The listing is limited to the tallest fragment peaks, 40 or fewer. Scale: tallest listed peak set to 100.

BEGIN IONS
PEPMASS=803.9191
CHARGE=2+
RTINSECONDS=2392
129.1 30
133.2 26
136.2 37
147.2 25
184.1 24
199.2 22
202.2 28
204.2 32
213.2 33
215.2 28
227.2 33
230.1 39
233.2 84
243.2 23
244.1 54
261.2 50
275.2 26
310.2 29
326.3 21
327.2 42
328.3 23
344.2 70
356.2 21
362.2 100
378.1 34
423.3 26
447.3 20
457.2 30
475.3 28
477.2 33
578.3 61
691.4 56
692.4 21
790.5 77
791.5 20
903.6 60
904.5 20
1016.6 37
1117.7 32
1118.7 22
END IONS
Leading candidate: NDPYTLIVITDSAGK
Reliability: 99%
Share of listed intensity explained: 58% | Backbone bonds with an ion: 13 of 14 | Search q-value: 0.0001 | Organism: Apis mellifera | Neutral mass: 1605.824 Da
Interpreted peaks: 129.1 is y1-H2O, 136.2 is immonium Y, 147.2 is y1, 202.2 is a2, 204.2 is y2, 213.2 is b2-NH3, 230.1 is b2, 275.2 is y3, 310.2 is b3-NH3, 327.2 is b3, 362.2 is y4, 477.2 is y5, 578.3 is y6, 691.4 is y7, 692.4 is y7 M+1, 790.5 is y8, 791.5 is y8 M+1, 903.6 is y9, 904.5 is y9 M+1, 1016.6 is y10, 1117.7 is y11, 1118.7 is y11 M+1

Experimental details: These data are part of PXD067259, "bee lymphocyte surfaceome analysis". The sample under study is from Apis mellifera. Hemolymph hemocytes pelleted, washed with EDTA-DPBS or EDTA-ABC, cell-surface shaving with trypsin 1 h at 37°C, supernatant further digested 16 h, Omix tip cleanup; nano LC (uPAC column) on Orbitrap Exploris 240, 60 min DDA shotgun. Peptides were generated by digestion with trypsin. Instrument used: Orbitrap Exploris 240. Fragmentation used: HCD. Fragment tolerance: 0.5 m/z.